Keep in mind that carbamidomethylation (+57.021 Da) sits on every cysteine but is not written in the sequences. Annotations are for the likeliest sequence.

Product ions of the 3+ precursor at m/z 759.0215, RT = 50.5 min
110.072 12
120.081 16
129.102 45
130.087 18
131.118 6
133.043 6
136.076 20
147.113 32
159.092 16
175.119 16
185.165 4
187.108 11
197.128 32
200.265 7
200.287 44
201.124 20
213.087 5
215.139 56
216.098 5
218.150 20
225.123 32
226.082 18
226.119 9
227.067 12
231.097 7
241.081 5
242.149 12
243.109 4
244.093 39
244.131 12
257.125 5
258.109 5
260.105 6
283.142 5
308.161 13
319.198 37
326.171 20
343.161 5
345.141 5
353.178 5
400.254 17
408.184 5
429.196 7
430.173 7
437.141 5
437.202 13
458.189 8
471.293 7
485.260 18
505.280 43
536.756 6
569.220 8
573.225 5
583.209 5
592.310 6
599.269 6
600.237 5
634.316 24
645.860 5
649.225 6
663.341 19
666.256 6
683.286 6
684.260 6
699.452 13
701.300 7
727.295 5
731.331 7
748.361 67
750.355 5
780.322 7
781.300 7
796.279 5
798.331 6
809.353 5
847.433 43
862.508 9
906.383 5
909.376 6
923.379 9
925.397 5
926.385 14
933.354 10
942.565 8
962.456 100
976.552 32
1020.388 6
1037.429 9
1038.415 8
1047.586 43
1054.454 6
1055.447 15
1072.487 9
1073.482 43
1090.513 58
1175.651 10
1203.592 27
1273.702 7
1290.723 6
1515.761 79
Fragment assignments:
y1 +K 147.113
y2 +A 218.150
y3 +T 319.198
y4 +W 505.280
y5 +E 634.316
y6 +N 748.361
y7 +V 847.433
y8 +D 962.456
y9 +Q 1090.513
y10 +L 1203.592
b6 701.300
y1-H2O 129.102
y1-NH3 130.087
y2-NH3 201.124
y6-NH3 731.331
y9-NH3 1073.482
y9-H2O^2+ 536.756
b2-H2O 225.123
b3-H2O 326.171
b7-NH3 798.331
b8-H2O 925.397
b8-NH3 926.385
b9-H2O 1054.454
a2 215.139
int. TE-H2O 213.087
int. EN-CO 216.098
int. EN-H2O 226.082
int. TE 231.097
int. LQ 242.149
int. NQ 243.109
int. EN 244.093
int. QE 258.109
int. QDV 343.161
int. TEN 345.141
int. NEW 430.173
int. DVNE 458.189
imm. W 159.092
Match: ELTENNNQELQDVNEWTAK (prob. 99%)
Formula: C95H147N27O38
Precursor mass error: +1.2 ppm
Share of listed intensity explained: 55%
Bonds covered: 11 of 18
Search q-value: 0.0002
Precursor neutral mass: 2274.043 Da
Probably mixed in: DIDKANYIIQGLR (2+), giving y1 175.119, y6 699.452, y7 862.508, y8 976.552, y9 1047.586, y11 1290.723

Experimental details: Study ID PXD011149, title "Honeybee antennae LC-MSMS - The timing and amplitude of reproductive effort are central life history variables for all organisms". The material is from Apis mellifera. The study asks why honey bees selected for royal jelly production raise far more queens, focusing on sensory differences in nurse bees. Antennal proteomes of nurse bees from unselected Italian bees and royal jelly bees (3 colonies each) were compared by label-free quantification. The proteins had been digested by trypsin. Instrument = Q Exactive.